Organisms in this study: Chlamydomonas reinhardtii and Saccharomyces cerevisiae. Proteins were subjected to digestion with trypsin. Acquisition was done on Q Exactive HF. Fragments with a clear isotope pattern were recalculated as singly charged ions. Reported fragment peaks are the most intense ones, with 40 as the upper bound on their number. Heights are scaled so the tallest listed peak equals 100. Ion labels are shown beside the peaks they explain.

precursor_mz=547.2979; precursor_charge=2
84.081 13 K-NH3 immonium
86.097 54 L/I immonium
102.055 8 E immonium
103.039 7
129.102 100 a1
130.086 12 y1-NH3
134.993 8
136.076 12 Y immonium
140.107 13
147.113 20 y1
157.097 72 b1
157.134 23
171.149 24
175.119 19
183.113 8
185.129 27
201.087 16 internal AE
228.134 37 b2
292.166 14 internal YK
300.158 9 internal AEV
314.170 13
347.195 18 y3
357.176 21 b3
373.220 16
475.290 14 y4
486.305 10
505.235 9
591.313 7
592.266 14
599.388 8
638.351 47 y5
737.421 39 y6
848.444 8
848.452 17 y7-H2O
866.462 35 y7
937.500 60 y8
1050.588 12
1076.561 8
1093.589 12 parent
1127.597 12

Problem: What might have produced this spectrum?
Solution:
#1 (carb)-LAEVYKAEK (85%)